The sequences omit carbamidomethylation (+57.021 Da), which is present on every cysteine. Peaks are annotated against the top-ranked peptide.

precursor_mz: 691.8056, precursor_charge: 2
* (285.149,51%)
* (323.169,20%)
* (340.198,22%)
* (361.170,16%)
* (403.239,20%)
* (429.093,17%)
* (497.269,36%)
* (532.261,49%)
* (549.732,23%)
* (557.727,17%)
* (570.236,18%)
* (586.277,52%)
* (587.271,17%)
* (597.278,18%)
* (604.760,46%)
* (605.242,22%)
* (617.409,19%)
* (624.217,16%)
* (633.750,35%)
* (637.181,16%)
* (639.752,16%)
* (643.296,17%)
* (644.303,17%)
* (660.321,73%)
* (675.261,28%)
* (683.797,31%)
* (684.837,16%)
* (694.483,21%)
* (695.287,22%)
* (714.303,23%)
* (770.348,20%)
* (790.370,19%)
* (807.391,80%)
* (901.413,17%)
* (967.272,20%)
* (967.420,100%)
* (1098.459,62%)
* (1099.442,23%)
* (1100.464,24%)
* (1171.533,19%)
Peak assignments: 532.261 (y5) | 660.321 (y6) | 807.391 (y7) | 967.420 (y8) | 1098.459 (y9) | 549.732 (y9++) | 285.149 (b3) | 643.296 (y6-NH3) | 790.370 (y7-NH3) | 604.760 (y10-H2O++) | 605.242 (y10-NH3++)
Candidate: VGQMCFQEGQAK - 90%
PTMs: only the fixed ones
Monoisotopic mass: 1381.6119 Da
Precursor error: -11.0 ppm
Backbone bonds with an ion: 5 of 11
Neutral mass: 1381.597 Da

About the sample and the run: Experimental condition: organism: Macaca fascicularis; material: sperm. Proteolysis was carried out with trypsin. Instrument: timsTOF Pro.